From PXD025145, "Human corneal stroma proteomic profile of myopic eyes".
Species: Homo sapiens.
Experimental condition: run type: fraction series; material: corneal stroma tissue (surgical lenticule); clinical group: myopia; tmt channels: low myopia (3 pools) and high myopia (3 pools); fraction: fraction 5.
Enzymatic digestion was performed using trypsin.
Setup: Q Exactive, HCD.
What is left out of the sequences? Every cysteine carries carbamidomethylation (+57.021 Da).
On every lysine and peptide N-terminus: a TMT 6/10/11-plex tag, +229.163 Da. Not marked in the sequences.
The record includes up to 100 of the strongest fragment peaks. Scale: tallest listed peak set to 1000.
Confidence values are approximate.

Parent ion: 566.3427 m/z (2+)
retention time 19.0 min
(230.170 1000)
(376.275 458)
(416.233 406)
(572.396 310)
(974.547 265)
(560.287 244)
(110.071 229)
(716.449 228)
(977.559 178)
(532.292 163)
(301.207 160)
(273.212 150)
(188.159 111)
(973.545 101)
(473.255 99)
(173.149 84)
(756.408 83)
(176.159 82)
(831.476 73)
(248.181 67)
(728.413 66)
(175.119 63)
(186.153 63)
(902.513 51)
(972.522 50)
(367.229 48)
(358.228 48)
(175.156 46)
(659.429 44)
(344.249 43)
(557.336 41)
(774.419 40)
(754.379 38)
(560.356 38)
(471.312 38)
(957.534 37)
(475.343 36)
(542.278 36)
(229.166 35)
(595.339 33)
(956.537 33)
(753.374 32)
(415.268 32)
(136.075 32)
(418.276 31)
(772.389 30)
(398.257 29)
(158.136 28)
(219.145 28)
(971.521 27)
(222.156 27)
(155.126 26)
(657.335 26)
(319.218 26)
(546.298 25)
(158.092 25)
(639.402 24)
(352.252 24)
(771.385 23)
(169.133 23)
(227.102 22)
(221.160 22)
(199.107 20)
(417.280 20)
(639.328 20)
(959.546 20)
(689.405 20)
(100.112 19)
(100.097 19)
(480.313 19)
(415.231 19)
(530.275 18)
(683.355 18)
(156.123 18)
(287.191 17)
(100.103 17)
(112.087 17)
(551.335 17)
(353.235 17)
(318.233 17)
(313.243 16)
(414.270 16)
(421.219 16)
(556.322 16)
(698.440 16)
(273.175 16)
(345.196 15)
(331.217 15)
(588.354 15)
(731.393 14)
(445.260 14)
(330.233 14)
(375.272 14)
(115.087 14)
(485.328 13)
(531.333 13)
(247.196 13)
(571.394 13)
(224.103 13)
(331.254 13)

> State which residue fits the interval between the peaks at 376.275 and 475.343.
Spacing 99.068 -> valine (V), residue mass 99.068.

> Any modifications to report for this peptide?
No modifications to list.

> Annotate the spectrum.
230.17 -> cleaved tag | 376.28 -> y1 | 416.23 -> b2 | 572.40 -> y3 | 560.29 -> b4 | 716.45 -> y5 | 532.29 -> a4 | 301.21 -> b1 | 273.21 -> a1 | 473.26 -> b3 | 756.41 -> b6 | 831.48 -> y6 | 728.41 -> a6 | 659.43 -> y4 | 557.34 -> precursor-H2O++ | 475.34 -> y2 | 542.28 -> b4-H2O | 657.34 -> b5 | 639.33 -> b5-H2O | 698.44 -> y5-H2O | 445.26 -> a3

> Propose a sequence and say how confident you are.
1. ADGSPVK - 99%

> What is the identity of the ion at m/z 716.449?
m/z: 716.449 | Ion: y5 | Description: the last 5 residues (GSPVK), charge 1+

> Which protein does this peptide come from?
Immunoglobulin lambda-1 light chain (P0DOX8), residues 154 to 160; number of other genes with the same peptide: 3.